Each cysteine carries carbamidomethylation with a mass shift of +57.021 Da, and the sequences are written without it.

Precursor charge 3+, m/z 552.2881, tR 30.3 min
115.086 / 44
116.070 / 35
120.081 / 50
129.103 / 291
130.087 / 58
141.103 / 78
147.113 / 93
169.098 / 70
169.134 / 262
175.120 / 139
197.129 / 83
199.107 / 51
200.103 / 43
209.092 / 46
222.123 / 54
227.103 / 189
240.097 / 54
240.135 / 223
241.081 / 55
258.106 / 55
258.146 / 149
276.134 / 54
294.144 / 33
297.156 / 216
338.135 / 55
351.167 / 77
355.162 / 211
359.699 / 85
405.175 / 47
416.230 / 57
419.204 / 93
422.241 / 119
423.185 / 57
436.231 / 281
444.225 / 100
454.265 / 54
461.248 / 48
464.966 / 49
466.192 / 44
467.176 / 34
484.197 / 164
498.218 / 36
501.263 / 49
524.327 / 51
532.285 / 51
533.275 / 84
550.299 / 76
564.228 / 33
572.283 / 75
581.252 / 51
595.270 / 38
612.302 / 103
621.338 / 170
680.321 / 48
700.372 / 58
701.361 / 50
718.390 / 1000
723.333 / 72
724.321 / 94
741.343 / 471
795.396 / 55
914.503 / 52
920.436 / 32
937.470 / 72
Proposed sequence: KEPEQEPVPAQFQK
Probability correct: 99%
Modifications: none
Calculated monoisotopic mass: 1653.8362 Da
Protein: Zinc finger protein 512 (ZNF512, Q96ME7)
Location: 541-554
Taxon: Homo sapiens
Measured neutral mass: 1653.842 Da
Residues the ladder does not order: K1-E2, P3-Q5, P7-V8, F12-Q13
Fragment annotation: imm. F 120.081 | y1-H2O+ 129.103 | y1-NH3+ 130.087 | y1+ 147.113 | b3-H2O++ 169.098 | internal PV-CO 169.134 | internal PV 197.129 | internal EP-CO 199.107 | internal AQ 200.103 | internal EP-H2O 209.092 | internal EP 227.103 | b2-H2O+ 240.135 | b2+ 258.146 | internal QF 276.134 | internal PAQ 297.156 | internal PEQ 355.162 | y6++ 359.699 | y3+ 422.241 | internal PAQF 444.225 | y4-NH3+ 533.275 | y4+ 550.299 | internal PAQFQ 572.283 | b5-NH3+ 595.270 | b5+ 612.302 | y5+ 621.338 | y6-NH3+ 701.361 | y6+ 718.390 | b6-H2O+ 723.333 | b6-NH3+ 724.321 | b6+ 741.343 | b8-NH3+ 920.436 | b8+ 937.470

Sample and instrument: Taxon: Homo sapiens. Fragmentation mode: HCD.